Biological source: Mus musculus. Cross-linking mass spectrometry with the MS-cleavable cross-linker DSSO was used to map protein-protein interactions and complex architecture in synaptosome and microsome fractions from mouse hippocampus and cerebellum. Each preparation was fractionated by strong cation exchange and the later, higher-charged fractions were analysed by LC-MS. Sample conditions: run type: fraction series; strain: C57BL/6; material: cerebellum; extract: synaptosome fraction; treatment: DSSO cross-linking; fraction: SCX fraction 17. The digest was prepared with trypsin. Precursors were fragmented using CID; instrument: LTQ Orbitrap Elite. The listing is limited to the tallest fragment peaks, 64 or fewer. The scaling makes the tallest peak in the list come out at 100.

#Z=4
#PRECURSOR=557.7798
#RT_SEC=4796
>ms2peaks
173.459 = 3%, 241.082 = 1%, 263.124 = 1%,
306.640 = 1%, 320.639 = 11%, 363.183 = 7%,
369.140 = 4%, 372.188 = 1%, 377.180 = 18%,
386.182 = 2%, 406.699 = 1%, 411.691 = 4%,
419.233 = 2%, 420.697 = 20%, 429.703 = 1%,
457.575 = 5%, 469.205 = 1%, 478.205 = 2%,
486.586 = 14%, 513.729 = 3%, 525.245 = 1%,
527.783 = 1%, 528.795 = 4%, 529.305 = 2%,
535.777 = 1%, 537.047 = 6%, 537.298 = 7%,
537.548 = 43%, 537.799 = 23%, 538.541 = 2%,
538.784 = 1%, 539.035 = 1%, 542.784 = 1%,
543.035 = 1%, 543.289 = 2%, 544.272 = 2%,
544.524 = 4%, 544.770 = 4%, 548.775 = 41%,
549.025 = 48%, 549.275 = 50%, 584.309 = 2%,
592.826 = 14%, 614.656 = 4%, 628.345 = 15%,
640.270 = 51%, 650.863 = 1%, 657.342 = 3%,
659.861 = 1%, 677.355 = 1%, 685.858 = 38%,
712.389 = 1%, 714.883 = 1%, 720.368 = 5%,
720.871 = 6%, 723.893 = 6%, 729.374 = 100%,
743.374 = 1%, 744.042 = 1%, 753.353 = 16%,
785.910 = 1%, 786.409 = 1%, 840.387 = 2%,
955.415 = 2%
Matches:
* EEQRDLSDAQDVAFVQLHK [90%]
Mods: none
Mass error: +1.4 ppm
Matched intensity: 56%
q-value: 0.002
Organism: Mus musculus
Neutral mass: 2227.090 Da
Ions assigned:
- 729.374: y13++
- 640.270: b5-H2O
- 685.858: y12++
- 420.697: b7-H2O++
- 377.180: b6-H2O++
- 753.353: b6-H2O
- 628.345: y11++
- 592.826: y10++
- 486.586: y13+++
- 320.639: b5-H2O++
- 720.871: y13-H2O++ M+1
- 720.368: y13-H2O++
- 457.575: y12+++
- 614.656: y16+++
- 369.140: b3-H2O
- 528.795: y9++
- 657.342: y17+++
- 513.729: b9-H2O++
- 955.415: b8-H2O
- 478.205: b8-H2O++
- 840.387: b7-H2O
- 386.182: b6++
- 419.233: y11+++
- 584.309: y10-NH3++
- 429.703: b7++
- 263.124: b4-H2O++
- 525.245: b4-H2O
- 786.409: y14++ M+1
- 785.910: y14++
- 241.082: b2-H2O
- 743.374: prec+++